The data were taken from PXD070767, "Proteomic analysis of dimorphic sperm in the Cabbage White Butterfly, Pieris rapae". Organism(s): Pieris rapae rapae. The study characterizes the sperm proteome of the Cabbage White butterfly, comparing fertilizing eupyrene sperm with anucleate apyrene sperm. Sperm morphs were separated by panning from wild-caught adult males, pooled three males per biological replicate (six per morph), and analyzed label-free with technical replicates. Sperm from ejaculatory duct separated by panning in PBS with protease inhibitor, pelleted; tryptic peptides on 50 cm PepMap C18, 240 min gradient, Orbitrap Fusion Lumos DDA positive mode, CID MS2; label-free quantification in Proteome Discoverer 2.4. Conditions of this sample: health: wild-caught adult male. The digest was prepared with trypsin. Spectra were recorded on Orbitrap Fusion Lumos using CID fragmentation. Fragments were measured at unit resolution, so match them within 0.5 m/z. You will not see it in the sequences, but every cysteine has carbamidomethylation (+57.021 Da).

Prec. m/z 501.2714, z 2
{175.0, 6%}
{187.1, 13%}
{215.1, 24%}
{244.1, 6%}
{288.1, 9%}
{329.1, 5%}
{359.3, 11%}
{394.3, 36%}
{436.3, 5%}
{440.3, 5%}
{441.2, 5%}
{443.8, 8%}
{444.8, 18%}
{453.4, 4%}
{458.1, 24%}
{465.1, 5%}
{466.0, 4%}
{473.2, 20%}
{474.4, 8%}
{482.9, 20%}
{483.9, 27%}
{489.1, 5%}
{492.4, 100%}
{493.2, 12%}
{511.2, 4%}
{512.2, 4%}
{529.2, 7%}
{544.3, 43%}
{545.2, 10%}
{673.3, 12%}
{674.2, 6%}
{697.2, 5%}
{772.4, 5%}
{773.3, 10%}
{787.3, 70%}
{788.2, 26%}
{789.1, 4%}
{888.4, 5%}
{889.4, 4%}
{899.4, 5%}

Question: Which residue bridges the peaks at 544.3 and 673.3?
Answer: Delta = 129.0; match: glutamate (E) (residue mass 129.0).

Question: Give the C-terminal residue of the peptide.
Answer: Arginine (R).

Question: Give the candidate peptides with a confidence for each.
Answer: LTNEANALR
Match probability: 99%
Alternatives: none in contention

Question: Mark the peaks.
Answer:
y1: 175.0
y2: 288.1
y3: 359.3
y4: 473.2
y5: 544.3
y6: 673.3
y7: 787.3
y7++: 394.3
y8: 888.4
y8++: 444.8
b2: 215.1
b3: 329.1
b4: 458.1
b5: 529.2
b4-H2O: 440.3
b5-H2O: 511.2
b7-NH3: 697.2
a2: 187.1
p-H2O++: 492.4
y4 isotope: 474.4
y5 isotope: 545.2
y6 isotope: 674.2
y7 isotope: 788.2

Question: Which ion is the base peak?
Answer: mz=492.4; ion=p-H2O++; description=the whole peptide after loss of water